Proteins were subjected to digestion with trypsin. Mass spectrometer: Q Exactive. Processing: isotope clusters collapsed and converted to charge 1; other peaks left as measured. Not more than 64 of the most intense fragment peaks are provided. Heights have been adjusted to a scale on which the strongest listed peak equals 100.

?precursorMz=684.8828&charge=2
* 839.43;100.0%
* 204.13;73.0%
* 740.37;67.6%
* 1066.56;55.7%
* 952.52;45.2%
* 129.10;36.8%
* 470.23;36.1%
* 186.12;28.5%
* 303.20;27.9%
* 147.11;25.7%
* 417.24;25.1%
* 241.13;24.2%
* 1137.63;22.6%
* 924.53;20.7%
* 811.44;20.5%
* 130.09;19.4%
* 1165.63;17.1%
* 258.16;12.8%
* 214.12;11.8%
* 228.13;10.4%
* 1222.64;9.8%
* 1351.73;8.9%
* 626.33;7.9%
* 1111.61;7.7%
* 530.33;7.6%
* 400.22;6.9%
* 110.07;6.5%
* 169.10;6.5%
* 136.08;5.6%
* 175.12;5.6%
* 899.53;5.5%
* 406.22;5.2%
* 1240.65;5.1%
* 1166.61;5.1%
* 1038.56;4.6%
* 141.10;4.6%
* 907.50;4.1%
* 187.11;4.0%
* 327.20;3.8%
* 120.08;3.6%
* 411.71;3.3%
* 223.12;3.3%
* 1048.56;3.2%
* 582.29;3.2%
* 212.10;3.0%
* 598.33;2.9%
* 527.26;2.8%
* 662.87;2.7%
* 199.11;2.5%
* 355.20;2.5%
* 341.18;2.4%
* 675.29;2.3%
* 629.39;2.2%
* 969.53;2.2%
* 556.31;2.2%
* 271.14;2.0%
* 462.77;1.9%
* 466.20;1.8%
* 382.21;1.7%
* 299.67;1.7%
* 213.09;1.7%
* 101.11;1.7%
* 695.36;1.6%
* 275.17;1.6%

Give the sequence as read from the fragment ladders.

Precursor m/z 684.8828 at 2+ works out to 1367.751 Da neutral mass.

For the y series, read from the C-terminus and start from water plus a proton (19.018):
y1 147.11: +128.09 = K
y2 204.13: +57.02 = G
y3 303.20: +99.07 = V
y4 417.24: +114.04 = N
y5 530.33: +113.09 = L/I
y6 629.39: +99.06 = V
y 899.53: +270.14 = a gap, perhaps N + R
y 1111.61: +212.08 = a gap, perhaps D + P
Step from the final y ion to the whole peptide (MH+): 257.15 = a gap, perhaps E + K, or R + T

b ladder (N-terminus first), start = proton (1.007):
b2 258.16: +257.15 = a gap, perhaps E + K, or R + T
b4 470.23: +212.07 = a gap, perhaps D + P
b5 527.26: +57.03 = G
b6 626.33: +99.07 = V
b7 740.37: +114.04 = N
b8 839.43: +99.06 = V
b9 952.52: +113.09 = L/I
b10 1066.56: +114.04 = N
b11 1165.63: +99.07 = V
b12 1222.64: +57.01 = G
MH+ - H2O - last b ion: 128.11 = K

From these steps alone: [257.15 Da][212.07 Da]GVNVLNVGK. L is written for L/I.

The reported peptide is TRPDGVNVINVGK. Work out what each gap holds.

Gap 257.15 -> TR (257.149)
Gap 212.07 -> PD (212.080)
Whole peptide: calculated 1367.752 Da, measured 1367.751.

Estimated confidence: 99%
Fragment annotation: y1 147.11; y2 204.13; y3 303.20; y4 417.24; y5 530.33; y6 629.39; y9 899.53; y11 1111.61; y11^2 556.31; b2 258.16; b4 470.23; b5 527.26; b6 626.33; b7 740.37; b8 839.43; b9 952.52; b10 1066.56; b11 1165.63; b12 1222.64; y1-H2O 129.10; y1-NH3 130.09; y2-H2O 186.12; y2-NH3 187.11; y4-NH3 400.22; b2-NH3 241.13; b8-NH3^2 411.71; b10-H2O 1048.56; a6 598.33; a8 811.44; a9 924.53; a10 1038.56; a11 1137.63; int. PD 213.09; int. VN 214.12; int. IN 228.13; int. GVN 271.14; int. NVI 327.20; int. PDGVNV 582.29; immonium K 101.11